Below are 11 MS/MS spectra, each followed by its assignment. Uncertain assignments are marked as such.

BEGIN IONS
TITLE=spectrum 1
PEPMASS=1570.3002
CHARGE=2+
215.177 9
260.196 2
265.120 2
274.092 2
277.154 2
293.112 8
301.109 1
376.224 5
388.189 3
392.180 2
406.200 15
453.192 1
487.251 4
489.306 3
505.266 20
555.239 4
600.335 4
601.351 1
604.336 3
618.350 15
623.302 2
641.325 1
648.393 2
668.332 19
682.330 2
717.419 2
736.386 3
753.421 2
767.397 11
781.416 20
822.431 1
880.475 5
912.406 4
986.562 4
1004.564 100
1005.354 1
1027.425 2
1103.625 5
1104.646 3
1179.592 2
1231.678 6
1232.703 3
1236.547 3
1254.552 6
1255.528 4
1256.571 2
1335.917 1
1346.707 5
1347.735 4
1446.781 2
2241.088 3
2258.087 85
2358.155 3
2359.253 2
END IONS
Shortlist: {"EYIVIYVPAGSQDQEVDQVPGTTTSTVLK with an M+2 precursor": "fairly confident"}
Explained intensity: 75%
Fragment ions: 260.196 y2, 265.120 a2, 277.154 int YI, 293.112 b2, 376.224 int YIV, 388.189 b3-H2O, 406.200 b3, 487.251 b4-H2O, 489.306 int YIVI, 505.266 b4, 600.335 b5-H2O, 618.350 b5, 648.393 y6, 753.421 a6, 781.416 b6, 880.475 b7, 986.562 y10-H2O, 1004.564 y10, 1103.625 y11, 1231.678 y12, 1346.707 y13, 2241.088 y22-NH3, 2258.087 y22

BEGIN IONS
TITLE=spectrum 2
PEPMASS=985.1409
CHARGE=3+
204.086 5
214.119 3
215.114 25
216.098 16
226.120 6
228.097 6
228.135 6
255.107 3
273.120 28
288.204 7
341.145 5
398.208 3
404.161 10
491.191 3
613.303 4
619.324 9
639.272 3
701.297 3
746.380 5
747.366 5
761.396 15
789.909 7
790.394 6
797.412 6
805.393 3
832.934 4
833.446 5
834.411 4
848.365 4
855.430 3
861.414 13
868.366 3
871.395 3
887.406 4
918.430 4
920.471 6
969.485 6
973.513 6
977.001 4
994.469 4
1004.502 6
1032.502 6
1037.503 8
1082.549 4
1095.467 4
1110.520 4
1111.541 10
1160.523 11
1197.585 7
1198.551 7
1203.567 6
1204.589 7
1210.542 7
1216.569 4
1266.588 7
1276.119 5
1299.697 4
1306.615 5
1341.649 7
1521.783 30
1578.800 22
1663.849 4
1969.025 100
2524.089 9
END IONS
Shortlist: {"[+57.0215]-SQMSGSVNVEVDAAPQVDLNHVMAEIR": "doubtful"}
Fragment ions: 255.107 b2-H2O, 273.120 b2, 288.204 y2, 404.161 b3, 491.191 b4, 619.324 y5, 761.396 y13 2+, 848.365 b8, 969.485 y8, 1197.585 y10, 1521.783 y13, 1663.849 y15

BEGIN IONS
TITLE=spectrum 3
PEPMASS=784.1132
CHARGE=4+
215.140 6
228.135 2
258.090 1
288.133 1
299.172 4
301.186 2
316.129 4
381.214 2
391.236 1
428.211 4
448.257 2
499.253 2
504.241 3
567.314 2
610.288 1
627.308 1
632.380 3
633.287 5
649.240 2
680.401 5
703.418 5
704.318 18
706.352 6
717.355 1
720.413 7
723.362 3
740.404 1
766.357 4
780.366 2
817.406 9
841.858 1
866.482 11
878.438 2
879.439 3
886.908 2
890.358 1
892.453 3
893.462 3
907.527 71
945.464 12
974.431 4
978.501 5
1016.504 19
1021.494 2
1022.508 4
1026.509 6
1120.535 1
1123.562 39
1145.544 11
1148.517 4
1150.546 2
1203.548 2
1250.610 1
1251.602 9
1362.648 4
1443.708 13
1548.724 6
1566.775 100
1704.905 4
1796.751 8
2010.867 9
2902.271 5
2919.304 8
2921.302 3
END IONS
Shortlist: {"TLSAGSHAEHEGK[+57.0215]PYC[+57.0215]NNPC[+57.0215]YAALFGPK": "doubtful", "TLSAGSH[+57.0215]AEHEGKPYC[+57.0215]NNPC[+57.0215]YAALFGPK": "doubtful", "TLSAGSHAEH[+57.0215]EGKPYC[+57.0215]NNPC[+57.0215]YAALFGPK": "doubtful"}
The fragments leave the site open.
Fragment ions for the first candidate: 215.140 b2, 301.186 y3, 448.257 y4, 499.253 b6-H2O, 632.380 y6, 649.240 int PYC[+57.0215]NN, 703.418 y7, 866.482 y8, 1026.509 y9, 1123.562 y10, 1362.648 b13, 2010.867 b18, 2902.271 y26-NH3, 2919.304 y26

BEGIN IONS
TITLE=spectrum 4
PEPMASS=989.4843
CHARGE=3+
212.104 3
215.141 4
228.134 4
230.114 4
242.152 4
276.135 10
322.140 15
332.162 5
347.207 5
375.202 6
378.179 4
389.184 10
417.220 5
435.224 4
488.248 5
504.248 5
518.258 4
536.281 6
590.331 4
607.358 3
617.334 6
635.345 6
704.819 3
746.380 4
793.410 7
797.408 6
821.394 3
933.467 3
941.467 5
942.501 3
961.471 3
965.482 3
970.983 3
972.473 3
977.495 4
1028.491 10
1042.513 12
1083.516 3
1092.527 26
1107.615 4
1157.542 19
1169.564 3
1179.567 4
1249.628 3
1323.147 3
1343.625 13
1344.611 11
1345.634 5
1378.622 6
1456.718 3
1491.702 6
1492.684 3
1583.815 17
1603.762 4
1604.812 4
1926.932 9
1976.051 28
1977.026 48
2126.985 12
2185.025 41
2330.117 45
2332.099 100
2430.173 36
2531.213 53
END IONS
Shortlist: {"TGYLTVFGAENNDSAALTQIYEEFRR with an M+1 precursor": "fairly confident"}
Explained intensity: 34%
Fragment ions: 212.104 int SAA-H2O, 230.114 int SAA, 276.135 int FGA, 322.140 b3, 375.202 int VFGA, 417.220 b4-H2O, 435.224 b4, 518.258 b5-H2O, 617.334 b6-H2O, 635.345 b6, 1028.491 y17 2+, 1083.516 y19-H2O 2+, 1092.527 y19 2+, 1157.542 y20-NH3 2+, 1583.815 y13, 1926.932 y16, 2430.173 y21, 2531.213 y22

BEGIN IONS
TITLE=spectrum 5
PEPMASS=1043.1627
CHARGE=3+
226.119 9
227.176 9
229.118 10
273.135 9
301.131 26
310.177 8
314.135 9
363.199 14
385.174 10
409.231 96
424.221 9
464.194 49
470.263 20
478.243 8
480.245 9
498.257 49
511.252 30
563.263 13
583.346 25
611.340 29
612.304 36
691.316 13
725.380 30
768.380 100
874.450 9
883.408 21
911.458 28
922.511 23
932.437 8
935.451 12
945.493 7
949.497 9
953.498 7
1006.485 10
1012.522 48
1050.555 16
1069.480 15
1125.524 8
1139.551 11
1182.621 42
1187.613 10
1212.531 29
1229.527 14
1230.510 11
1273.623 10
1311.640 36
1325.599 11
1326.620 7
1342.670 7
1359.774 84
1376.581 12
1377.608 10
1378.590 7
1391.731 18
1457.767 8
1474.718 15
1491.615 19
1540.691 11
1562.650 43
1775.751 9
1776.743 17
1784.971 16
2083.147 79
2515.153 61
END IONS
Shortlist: {"LPDTALPTIQNSVNVADFC[+57.0215]WDPFDPHR with an M+2 precursor": "leaning", "LPDTALPTIQNSVN[+0.9840]VADFC[+57.0215]WDPFDPHR with an M+1 precursor": "doubtful"}
Either deamidation, or the instrument picked a heavier isotope.
Fragment ions for the first candidate: 314.135 int PDT, 385.174 int PDTA, 409.231 y3, 470.263 a5, 480.245 b5-H2O, 498.257 b5, 583.346 a6, 611.340 b6, 768.380 y6, 883.408 y7, 1069.480 y8, 1229.527 y9, 1376.581 y10, 1491.615 y11, 1562.650 y12, 1775.751 y14, 1776.743 y14 iso1, 2515.153 y21

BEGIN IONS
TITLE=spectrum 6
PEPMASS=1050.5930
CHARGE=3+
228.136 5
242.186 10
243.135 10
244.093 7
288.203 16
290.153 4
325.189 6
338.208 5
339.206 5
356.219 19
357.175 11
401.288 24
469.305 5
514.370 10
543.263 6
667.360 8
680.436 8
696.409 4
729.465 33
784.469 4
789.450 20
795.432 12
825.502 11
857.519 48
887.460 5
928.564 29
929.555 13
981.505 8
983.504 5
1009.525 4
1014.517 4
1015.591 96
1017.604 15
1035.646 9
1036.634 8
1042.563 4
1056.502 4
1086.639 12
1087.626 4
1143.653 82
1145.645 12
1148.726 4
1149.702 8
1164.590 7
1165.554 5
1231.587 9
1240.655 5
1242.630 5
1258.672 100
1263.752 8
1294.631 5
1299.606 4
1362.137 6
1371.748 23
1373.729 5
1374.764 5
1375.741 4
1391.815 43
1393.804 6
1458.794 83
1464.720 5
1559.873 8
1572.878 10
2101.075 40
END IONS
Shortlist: {"ELLLKPDLLLDQWLSLDGASAQSQILLR with an M+1 precursor": "confident"}
Explained intensity: 73%
Fragment ions: 242.186 int LK, 243.135 b2, 244.093 int DQ, 288.203 y2, 338.208 b3-H2O, 356.219 b3, 357.175 int LDQ, 401.288 y3, 469.305 b4, 514.370 y4, 696.409 b12 2+, 729.465 y6, 789.450 b13 2+, 857.519 y7, 928.564 y8, 1015.591 y9, 1035.646 b9, 1086.639 y10, 1143.653 y11, 1148.726 b10, 1240.655 y12-H2O, 1258.672 y12, 1263.752 b11, 1371.748 y13, 1374.764 b25 2+, 1391.815 b12, 1458.794 y14, 1559.873 b13-H2O

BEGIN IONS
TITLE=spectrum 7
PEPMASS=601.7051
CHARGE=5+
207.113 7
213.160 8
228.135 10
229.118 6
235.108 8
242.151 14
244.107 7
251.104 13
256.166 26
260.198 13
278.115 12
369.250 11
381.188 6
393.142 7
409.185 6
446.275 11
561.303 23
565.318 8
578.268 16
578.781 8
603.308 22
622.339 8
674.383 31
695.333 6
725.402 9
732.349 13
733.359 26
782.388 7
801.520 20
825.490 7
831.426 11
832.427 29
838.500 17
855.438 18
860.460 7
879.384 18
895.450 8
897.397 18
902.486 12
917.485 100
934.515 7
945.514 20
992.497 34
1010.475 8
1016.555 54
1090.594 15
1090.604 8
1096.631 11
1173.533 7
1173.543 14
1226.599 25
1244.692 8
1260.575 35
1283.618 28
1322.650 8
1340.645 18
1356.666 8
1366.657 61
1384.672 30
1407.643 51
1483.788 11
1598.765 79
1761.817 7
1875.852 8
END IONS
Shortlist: {"AEAHFSLVHYAGTVDYNIVGWLDK[+57.0215]NK": "leaning", "AEAHFSLVHYAGTVDYNIVGWLDKNK[+57.0215]": "doubtful"}
The fragments leave the site open.
Fragment ions for the first candidate: 207.113 int FS-CO, 213.160 int LV, 228.135 int NI, 229.118 int LD, 235.108 int FS, 244.107 int GW, 278.115 int YN, 381.188 a4, 393.142 int DYN, 409.185 b4, 446.275 y3, 561.303 y4, 565.318 y9 2+, 622.339 y10 2+, 674.383 y5, 733.359 b14-H2O 2+, 855.438 b8, 860.460 y6, 917.485 y7, 992.497 b9, 1016.555 y8, 1226.599 b11, 1283.618 b12, 1356.666 a13, 1366.657 b13-H2O, 1384.672 b13, 1598.765 b15, 1761.817 b16, 1875.852 b17

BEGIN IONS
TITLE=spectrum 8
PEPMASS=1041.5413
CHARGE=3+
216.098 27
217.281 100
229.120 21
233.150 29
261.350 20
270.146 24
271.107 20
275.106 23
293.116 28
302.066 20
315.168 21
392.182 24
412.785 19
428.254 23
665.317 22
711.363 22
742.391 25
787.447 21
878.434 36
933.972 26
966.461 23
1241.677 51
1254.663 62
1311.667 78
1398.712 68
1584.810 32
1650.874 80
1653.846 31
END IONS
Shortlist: {"SQVLSQVEDPLDLLSVSGPEQLEALGLER with an M+1 precursor": "tentative", "SQVLSQ[+0.9840]VEDPLDLLSVSGPEQLEALGLER": "doubtful"}
Either deamidation, or the instrument picked a heavier isotope.
Fragment ions for the first candidate: 216.098 b2, 229.120 y4-NH3 2+, 315.168 b3, 428.254 b4, 787.447 y7, 1254.663 y11, 1311.667 b12, 1398.712 y13, 1584.810 y15

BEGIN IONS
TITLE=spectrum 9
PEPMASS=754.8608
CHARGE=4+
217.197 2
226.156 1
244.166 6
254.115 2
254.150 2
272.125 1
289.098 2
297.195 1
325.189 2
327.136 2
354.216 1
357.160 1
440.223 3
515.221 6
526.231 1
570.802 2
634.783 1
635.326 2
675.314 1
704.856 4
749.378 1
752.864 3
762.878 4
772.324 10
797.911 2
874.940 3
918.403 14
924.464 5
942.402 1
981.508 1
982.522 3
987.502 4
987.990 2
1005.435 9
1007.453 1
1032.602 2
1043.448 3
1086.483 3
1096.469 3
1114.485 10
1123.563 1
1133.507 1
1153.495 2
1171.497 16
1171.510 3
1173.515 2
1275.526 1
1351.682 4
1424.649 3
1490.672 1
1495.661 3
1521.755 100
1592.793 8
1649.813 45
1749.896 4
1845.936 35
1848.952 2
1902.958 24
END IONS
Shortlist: {"GDRGEP[+15.9949]GSP[+15.9949]GTAGPVGAP[+15.9949]GPNGPSGAVGRP[+15.9949]GNR": "doubtful"}
Fragment ions: 254.115 int P[+15.9949]GT-H2O, 254.150 int GPV, 272.125 int P[+15.9949]GT, 325.189 int AGPV, 515.221 b5, 570.802 y12 2+, 634.783 b14 2+, 675.314 b15-H2O 2+, 704.856 y15 2+, 752.864 y16-NH3 2+, 772.324 b8, 874.940 y19 2+, 942.402 b10, 987.502 y22 2+, 1007.453 b23-NH3 2+, 1043.448 b11, 1086.483 a12, 1096.469 b12-H2O, 1114.485 b12, 1123.563 y12-NH3, 1153.495 b13-H2O, 1171.497 b13, 1351.682 y14, 1424.649 b16, 1495.661 b17, 1521.755 y16, 1592.793 y17, 1649.813 y18, 1845.936 y20, 1902.958 y21

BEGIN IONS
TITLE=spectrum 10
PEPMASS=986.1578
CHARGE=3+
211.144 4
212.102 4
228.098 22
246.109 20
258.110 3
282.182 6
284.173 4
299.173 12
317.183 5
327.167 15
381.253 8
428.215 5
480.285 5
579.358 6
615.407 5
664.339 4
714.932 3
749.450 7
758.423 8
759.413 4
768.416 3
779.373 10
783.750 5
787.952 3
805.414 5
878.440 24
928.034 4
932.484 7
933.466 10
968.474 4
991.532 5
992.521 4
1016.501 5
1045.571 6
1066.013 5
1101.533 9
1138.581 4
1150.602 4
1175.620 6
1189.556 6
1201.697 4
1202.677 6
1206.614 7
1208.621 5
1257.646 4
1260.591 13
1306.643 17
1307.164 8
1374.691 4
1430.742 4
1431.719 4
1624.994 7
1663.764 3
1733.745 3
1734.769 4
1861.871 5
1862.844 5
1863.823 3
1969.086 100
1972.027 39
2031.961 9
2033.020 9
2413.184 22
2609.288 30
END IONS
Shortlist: {"SGTVPTPLAVGLGAAC[+57.0215]EIAQQELEYDHK with an M+2 precursor": "fairly confident"}
Explained intensity: 18%
Fragment ions: 228.098 b3-H2O, 246.109 b3, 284.173 y2, 327.167 b4-H2O, 1066.013 y19 2+, 1101.533 y20 2+, 1189.556 y9, 1206.614 y22 2+, 1260.591 y10, 2031.961 y18

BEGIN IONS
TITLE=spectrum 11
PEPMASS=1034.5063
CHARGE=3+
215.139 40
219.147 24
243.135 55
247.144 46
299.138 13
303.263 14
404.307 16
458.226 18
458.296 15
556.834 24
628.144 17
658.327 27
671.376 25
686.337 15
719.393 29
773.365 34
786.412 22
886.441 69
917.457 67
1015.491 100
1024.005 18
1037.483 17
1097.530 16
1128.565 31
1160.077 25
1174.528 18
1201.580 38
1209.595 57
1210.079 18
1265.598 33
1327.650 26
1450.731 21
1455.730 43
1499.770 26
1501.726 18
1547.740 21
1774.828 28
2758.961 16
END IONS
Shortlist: {"IENTIEAFTHAVEVGTEMLELDC[+57.0215]HLTK with an M+1 precursor": "fairly confident"}
Explained intensity: 47%
Fragment ions: 215.139 a2, 243.135 b2, 458.226 b4, 658.327 y5, 773.365 y6, 886.441 y7, 1015.491 y8, 1128.565 y9, 1209.595 b11-H2O, 1265.598 y22 2+, 1455.730 b13, 1774.828 y15

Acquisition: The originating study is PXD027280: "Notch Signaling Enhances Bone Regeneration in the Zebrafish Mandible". Sample from Danio rerio. Proteolysis: trypsin. Note that the instrument was Q Exactive HF. These are deconvoluted peaks, so an ion of higher charge, the precursor included, can appear at its 1+ m/z.